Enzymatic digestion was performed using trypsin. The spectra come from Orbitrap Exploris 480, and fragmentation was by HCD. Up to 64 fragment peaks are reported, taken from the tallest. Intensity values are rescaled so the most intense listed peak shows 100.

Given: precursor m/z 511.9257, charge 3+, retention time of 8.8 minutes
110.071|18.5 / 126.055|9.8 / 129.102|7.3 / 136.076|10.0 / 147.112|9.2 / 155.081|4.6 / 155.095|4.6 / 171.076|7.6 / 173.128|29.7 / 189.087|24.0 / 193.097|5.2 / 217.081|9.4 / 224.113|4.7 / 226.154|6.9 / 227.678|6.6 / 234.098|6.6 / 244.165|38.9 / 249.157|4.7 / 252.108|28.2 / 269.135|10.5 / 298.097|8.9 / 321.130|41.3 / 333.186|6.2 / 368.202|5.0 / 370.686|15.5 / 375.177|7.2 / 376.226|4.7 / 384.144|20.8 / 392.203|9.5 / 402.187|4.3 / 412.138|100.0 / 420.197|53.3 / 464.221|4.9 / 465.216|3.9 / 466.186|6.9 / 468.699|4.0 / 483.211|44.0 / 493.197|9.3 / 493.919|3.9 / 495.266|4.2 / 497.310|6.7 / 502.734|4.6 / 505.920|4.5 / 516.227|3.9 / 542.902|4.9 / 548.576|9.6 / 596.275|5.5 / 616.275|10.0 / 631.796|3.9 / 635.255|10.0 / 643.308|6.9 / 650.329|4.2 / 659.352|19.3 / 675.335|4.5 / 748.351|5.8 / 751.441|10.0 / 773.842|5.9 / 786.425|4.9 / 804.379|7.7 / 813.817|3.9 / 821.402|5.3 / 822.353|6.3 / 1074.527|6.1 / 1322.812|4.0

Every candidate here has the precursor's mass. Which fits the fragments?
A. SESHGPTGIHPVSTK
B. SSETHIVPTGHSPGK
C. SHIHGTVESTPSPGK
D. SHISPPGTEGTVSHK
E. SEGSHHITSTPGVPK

It's E: SEGSHHITSTPGVPK. Matched fragment ions of the b and y series: 3 for A, 1 for B, 1 for C, 1 for D and 10 for E.

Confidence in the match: 0.99
Ions assigned:
mz,ion
147.112,y1
244.165,y2
497.310,y5
249.157,y5++
786.425,y8
659.352,y13++
217.081,b2
635.255,b6
748.351,b7
596.275,b12++
129.102,y1-H2O
226.154,y2-H2O
189.087,a2
505.920,prec-H2O+++
110.071,H immonium